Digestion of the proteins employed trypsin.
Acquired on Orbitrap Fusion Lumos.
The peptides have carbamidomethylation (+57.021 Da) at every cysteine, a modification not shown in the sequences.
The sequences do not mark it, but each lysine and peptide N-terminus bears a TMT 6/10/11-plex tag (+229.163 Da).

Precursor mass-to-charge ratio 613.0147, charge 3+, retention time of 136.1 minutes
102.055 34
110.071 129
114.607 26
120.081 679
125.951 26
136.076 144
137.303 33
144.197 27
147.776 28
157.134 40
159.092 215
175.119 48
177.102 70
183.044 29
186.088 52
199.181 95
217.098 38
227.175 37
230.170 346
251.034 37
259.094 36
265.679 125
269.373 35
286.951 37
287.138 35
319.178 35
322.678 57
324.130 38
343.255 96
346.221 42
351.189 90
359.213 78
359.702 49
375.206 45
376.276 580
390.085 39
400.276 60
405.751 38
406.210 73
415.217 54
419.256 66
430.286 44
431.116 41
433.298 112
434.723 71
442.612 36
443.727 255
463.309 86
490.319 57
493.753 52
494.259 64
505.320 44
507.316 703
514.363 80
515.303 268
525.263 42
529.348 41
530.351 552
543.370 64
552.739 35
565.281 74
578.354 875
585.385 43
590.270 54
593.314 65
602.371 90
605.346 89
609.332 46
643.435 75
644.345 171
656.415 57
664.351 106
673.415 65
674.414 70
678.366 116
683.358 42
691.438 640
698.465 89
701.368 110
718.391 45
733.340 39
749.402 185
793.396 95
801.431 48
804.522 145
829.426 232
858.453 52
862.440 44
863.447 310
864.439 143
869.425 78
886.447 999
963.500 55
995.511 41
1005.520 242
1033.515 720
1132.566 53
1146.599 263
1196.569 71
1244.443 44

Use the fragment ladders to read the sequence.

Precursor m/z 613.0147, charge 3+, neutral mass 1836.022 Da.

y ions: C-terminus first, starting mass water plus a proton (19.018):
y1 376.276: +357.258 = K(+229.16)
y2 507.316: +131.040 = M
y3 578.354: +71.038 = A
y4 691.438: +113.084 = L/I
y5 804.522: +113.084 = L/I
MH+ exceeds the last y ion by 1032.51, corresponding to a stretch that the mass alone does not identify

Start at 1.007 (a proton) and follow the b series from the N-terminus:
b1 343.255: +342.248 = L/I with the terminal +229.16
b2 400.276: +57.021 = G
b3 515.303: +115.027 = D
b4 644.345: +129.042 = E
b5 701.368: +57.023 = G
b6 829.426: +128.058 = Q
b7 886.447: +57.021 = G
b8 1033.515: +147.068 = F
b9 1146.599: +113.084 = L/I

The peptide comes out as IGDEGQGFIIAMK, calculated mass 1836.022 Da. The ladders do not distinguish L from I.

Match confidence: secure, 99%
Peak labels:
b(7)+	886.447
y(3)+	578.354
b(8)+	1033.515
y(2)+	507.316
immonium F	120.081
y(4)+	691.438
y(1)+	376.276
cleaved tag	230.170
b(3)+	515.303
b(9)+	1146.599
a(8)+	1005.520
b(6)+	829.426
b(4)+	644.345
y(5)+	804.522
b(5)+	701.368
b(1)+	343.255
II-CO internal	199.181
b(7)-NH3+	869.425
y(4)-NH3+	674.414
b(2)+	400.276
a(7)+	858.453
GQ internal	186.088
a(6)+	801.431
y(4)++	346.221
b(5)-H2O+	683.358
II internal	227.175
immonium E	102.055